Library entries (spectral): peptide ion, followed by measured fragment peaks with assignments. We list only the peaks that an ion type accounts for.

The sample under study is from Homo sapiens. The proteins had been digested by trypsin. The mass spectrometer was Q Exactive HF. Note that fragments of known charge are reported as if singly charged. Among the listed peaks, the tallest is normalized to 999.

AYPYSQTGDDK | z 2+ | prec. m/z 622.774
750.318 <999> = y7
207.113 <666> = a2
913.388 <635> = y8
304.161 <593> = a3
535.236 <397> = y5
1010.443 <377> = y9
505.722 <288> = y9^2+
262.145 <224> = y2
147.113 <215> = y1
217.098 <213> = b2-H2O
646.269 <134> = y6-NH3
992.423 <127> = y9-H2O
434.186 <117> = y4
348.155 <88> = int(PYS)
235.106 <75> = b2
Reliability: 99%

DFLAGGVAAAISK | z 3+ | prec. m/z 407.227
235.107 <999> = a2
234.143 <818> = y2
560.339 <559> = y6
418.266 <534> = y4
489.302 <468> = y5
347.232 <248> = y3
263.102 <240> = b2
Reliability: 99%

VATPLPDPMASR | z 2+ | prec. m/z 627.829
561.280 <999> = y5
773.359 <754> = y7
171.112 <314> = b2
983.489 <271> = y9
175.119 <176> = y1
886.443 <68> = y8
244.165 <64> = a3
966.474 <39> = y9-NH3
Reliability: 99%

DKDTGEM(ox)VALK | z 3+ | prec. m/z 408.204
147.113 <999> = y1
260.197 <399> = y2
331.234 <291> = y3
430.302 <269> = y4
226.119 <158> = b2-H2O
646.265 <120> = b6
244.130 <93> = b2
517.225 <91> = b5
577.339 <82> = y5
628.258 <79> = b6-H2O
242.185 <61> = y2-H2O
227.101 <59> = b2-NH3
359.155 <59> = b3
341.143 <58> = b3-H2O
793.303 <54> = b7
499.216 <52> = b5-H2O
Reliability: 99%

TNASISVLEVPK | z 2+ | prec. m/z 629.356
216.098 <999> = b2
244.165 <863> = y2
771.456 <472> = y7
429.233 <360> = int(SVLE)
287.133 <307> = b3
356.155 <220> = b4-H2O
199.070 <198> = b2-NH3
884.538 <190> = y8
1042.596 <188> = y10
147.112 <183> = y1
971.578 <177> = y9
343.233 <175> = y3
201.122 <165> = int(SI)
226.155 <161> = y2-H2O
173.128 <143> = int(SI-CO)
585.357 <122> = y5
342.202 <118> = int(VLE)
243.133 <111> = int(LE)
188.103 <107> = a2
472.272 <102> = y4
185.165 <92> = int(VL-CO)
229.118 <91> = int(EV)
213.159 <88> = int(VL)
300.190 <86> = int(ISV)
282.179 <85> = int(ISV-H2O)
187.107 <84> = int(SV)
270.108 <84> = b3-NH3
198.087 <81> = b2-H2O
684.421 <81> = y6
186.086 <80> = int(NA)
357.135 <75> = b4-NH3
158.092 <74> = int(NA-CO)
159.076 <72> = int(AS)
374.165 <71> = b4
215.137 <70> = int(LE-CO)
197.128 <69> = int(VP)
169.097 <68> = int(SV-H2O)
169.133 <62> = int(VP-CO)
183.111 <50> = int(SI-H2O)
898.455 <49> = b9-NH3
159.112 <38> = int(SV-CO)
Reliability: 99%